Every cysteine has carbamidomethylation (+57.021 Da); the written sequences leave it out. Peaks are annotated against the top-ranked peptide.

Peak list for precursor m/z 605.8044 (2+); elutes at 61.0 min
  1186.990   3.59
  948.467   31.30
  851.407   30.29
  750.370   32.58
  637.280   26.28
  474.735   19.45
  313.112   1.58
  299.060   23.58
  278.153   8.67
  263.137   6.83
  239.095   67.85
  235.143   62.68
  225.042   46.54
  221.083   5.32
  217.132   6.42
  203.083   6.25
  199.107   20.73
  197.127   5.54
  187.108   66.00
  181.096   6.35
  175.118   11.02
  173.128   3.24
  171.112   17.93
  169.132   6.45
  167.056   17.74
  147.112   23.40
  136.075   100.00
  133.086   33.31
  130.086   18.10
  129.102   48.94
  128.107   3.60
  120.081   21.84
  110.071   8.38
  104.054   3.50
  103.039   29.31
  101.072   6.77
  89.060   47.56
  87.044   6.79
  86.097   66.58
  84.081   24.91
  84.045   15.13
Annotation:
m/z 147.11: y1 +K
m/z 278.15: y2 +M
m/z 637.28: y5 +TEE
m/z 750.37: y6 +I
m/z 851.41: y7 +T
m/z 948.47: y8 +P
m/z 474.74: y8^2
m/z 263.14: b2 +YV
m/z 129.10: y1-H2O
m/z 130.09: y1-NH3
m/z 235.14: a2
m/z 169.13: internal-VP-CO
m/z 171.11: internal-PT-CO
m/z 181.10: internal-PT-H2O
m/z 197.13: internal-VP
m/z 199.11: internal-PT
m/z 84.05: imm(E-H2O)
m/z 84.08: imm(K-NH3)
m/z 86.10: imm(L/I)
m/z 104.05: imm(M)
m/z 136.08: imm(Y)
Call: YVPTITEEMK
Assignment confidence: 0.99
PTMs: none
Chemical formula: C54H87N11O18S
Calculated mass: 1209.5951 Da
Intensity explained: 58%
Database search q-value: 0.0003
Precursor neutral mass: 1209.594 Da

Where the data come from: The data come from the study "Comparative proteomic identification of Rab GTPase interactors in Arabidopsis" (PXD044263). The sample originates from Arabidopsis thaliana. The protease here was trypsin. Recorded on Q Exactive.